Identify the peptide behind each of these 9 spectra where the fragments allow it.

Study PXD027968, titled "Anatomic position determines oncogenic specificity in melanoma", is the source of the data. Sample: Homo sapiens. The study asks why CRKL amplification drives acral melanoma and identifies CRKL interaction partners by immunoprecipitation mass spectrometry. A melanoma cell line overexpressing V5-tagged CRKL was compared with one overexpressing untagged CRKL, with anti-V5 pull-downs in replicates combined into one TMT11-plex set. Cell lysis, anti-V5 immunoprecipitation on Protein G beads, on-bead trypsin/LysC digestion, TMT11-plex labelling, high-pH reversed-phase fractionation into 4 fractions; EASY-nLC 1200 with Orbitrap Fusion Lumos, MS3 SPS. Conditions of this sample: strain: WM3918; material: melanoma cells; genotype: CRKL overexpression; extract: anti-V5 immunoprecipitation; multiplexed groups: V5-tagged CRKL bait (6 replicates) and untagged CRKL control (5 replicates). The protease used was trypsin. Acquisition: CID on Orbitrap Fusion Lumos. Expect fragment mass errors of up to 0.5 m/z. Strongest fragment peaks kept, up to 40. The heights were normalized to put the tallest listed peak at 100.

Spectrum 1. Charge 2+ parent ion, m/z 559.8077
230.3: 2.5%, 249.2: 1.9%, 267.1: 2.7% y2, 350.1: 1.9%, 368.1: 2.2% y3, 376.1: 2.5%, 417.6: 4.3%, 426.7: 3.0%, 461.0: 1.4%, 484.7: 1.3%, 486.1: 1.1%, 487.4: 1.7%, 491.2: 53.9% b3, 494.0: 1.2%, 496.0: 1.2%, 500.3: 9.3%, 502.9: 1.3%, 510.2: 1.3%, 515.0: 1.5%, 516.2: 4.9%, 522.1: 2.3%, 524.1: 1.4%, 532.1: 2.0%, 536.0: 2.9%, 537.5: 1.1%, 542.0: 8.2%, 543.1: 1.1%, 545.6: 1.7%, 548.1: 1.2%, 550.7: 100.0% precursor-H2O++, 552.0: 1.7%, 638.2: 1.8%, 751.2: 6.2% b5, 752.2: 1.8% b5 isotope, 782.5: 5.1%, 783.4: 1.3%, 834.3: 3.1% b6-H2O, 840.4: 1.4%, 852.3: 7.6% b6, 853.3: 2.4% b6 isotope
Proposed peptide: (+229.16)-GFGFITFT (prob. 0.95)

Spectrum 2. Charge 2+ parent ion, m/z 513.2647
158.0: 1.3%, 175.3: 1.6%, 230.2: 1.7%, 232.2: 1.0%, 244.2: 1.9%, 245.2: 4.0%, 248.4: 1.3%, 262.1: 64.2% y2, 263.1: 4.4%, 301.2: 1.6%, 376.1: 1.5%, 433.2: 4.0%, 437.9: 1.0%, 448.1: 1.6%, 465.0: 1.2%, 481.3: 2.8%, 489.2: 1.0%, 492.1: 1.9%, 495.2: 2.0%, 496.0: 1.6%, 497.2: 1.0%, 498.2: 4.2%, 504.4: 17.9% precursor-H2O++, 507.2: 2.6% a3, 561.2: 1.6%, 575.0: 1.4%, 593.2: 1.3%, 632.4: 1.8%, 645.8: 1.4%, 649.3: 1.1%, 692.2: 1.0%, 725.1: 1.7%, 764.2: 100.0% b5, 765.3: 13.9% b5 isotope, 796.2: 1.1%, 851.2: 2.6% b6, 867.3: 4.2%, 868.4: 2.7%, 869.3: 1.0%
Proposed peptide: (+229.16)-AFSNDSR (prob. 0.98)

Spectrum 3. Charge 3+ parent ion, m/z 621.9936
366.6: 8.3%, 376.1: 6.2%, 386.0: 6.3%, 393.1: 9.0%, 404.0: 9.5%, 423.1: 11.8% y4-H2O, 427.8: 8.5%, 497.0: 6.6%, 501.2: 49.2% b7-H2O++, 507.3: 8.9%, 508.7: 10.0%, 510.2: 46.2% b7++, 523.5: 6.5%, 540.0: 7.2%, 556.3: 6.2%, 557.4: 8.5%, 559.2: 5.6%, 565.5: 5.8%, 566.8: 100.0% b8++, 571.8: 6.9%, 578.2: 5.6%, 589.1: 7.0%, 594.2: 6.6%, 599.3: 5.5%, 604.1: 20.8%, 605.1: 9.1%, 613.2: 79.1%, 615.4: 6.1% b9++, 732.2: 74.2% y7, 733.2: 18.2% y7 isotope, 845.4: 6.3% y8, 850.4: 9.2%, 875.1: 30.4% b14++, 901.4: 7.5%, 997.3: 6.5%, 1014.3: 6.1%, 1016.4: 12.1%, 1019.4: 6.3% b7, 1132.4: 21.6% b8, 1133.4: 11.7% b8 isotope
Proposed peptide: (+229.16)-SAPWNSFLPPPPPMP (prob. 0.60)

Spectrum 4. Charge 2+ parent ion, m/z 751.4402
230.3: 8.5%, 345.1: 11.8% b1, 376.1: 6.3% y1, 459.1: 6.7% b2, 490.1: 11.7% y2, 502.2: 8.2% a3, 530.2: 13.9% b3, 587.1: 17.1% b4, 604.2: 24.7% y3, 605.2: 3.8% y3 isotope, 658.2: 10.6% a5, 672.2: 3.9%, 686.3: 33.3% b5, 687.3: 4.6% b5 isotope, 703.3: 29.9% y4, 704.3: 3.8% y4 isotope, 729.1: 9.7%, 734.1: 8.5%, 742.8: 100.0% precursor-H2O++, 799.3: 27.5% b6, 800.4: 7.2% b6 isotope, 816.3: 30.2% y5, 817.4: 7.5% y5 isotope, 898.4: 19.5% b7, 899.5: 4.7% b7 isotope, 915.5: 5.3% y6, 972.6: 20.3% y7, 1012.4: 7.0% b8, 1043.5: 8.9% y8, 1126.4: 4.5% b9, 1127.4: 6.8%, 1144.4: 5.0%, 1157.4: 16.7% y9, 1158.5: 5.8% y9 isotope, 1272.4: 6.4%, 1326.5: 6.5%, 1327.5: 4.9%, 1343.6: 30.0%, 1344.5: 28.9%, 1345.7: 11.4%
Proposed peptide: (+229.16)-DNAGVIVNNK(+229.16) (prob. 0.99)

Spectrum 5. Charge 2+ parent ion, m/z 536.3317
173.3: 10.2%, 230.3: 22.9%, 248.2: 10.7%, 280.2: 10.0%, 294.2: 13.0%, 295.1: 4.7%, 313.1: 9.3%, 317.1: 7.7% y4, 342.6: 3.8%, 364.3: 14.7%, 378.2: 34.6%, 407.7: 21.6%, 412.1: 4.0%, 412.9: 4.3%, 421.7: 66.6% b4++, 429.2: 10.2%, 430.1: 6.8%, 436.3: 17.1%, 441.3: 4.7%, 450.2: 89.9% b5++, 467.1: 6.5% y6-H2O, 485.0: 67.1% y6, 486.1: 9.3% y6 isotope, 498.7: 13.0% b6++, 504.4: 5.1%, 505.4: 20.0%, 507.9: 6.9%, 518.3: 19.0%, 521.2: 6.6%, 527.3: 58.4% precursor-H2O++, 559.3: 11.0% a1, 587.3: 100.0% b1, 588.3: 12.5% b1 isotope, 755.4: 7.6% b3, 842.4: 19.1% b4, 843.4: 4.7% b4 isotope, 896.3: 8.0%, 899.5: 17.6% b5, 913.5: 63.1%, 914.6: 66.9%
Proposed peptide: (+229.16)-K(+229.16)PASGPG (prob. 0.98)

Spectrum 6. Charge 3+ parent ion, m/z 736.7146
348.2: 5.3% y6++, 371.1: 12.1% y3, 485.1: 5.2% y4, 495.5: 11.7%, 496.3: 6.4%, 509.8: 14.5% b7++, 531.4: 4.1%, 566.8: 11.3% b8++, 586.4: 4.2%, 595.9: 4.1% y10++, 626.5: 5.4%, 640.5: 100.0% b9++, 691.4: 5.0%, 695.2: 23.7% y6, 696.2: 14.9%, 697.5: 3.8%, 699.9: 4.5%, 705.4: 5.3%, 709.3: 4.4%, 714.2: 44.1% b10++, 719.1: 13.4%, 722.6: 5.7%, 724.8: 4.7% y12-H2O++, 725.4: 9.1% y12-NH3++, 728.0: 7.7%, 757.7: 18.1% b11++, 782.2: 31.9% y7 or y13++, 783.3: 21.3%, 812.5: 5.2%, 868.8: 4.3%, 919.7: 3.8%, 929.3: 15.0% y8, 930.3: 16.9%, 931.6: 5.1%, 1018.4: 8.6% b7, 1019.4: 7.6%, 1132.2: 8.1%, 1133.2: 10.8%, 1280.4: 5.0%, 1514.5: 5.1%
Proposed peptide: (+229.16)-ATEND(-18.01)IYNFFSPLNPVR (prob. 0.55) / (+229.16)-ATE(-18.01)NDIYNFFSPLNPVR (prob. 0.20) / (+229.16)-AT(-18.01)ENDIYNFFSPLNPVR (prob. 0.10)
Positional isomers that this scan does not fully resolve.

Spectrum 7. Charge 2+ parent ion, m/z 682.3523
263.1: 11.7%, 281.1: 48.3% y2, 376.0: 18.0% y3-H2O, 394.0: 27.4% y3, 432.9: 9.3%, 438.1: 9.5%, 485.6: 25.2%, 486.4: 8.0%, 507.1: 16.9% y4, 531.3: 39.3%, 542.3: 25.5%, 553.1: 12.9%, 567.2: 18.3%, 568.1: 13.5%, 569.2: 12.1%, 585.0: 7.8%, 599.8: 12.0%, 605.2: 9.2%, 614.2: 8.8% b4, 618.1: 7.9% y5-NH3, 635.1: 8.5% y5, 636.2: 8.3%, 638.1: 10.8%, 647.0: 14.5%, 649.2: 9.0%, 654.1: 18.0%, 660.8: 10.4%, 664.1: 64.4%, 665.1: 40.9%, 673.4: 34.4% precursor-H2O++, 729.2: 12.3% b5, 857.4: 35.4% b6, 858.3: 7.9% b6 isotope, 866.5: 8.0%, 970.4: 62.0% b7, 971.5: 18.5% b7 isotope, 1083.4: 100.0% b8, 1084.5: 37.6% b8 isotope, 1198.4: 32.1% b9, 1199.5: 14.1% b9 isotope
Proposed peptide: (+229.16)-GVDLDQLLDM(+15.99) (prob. 0.99)

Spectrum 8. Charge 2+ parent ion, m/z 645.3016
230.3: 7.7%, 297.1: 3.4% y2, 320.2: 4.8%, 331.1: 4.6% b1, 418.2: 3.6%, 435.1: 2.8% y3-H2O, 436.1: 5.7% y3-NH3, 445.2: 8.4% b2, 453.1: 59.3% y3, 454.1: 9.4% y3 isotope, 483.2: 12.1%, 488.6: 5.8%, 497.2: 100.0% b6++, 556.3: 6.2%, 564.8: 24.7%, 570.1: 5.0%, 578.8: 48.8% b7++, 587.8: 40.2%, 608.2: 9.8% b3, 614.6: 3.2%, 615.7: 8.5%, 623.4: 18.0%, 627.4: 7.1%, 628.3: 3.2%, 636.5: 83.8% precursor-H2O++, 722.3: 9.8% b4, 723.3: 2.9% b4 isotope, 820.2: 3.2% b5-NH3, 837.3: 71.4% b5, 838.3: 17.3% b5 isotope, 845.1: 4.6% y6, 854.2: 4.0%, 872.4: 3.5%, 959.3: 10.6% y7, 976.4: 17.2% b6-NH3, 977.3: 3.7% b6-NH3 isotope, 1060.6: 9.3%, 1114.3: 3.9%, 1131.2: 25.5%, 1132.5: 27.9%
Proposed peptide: (+229.16)-TNYNDRYD (prob. 0.99)

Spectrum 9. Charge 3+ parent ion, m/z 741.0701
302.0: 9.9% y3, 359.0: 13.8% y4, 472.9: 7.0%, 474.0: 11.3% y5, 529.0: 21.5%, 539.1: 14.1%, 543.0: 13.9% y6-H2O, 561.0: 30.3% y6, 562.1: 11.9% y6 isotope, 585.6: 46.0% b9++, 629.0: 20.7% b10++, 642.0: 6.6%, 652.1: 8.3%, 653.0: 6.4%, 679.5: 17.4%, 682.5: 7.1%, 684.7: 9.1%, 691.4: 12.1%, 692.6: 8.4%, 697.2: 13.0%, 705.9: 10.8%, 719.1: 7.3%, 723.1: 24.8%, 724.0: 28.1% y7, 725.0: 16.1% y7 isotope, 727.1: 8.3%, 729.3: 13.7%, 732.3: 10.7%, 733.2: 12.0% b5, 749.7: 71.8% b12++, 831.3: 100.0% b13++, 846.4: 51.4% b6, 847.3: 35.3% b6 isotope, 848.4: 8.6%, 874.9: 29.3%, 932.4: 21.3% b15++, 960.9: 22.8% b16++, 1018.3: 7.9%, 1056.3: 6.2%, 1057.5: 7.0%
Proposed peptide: (+229.16)-TAAFLLPILSQIYSDGPGE (prob. 0.99)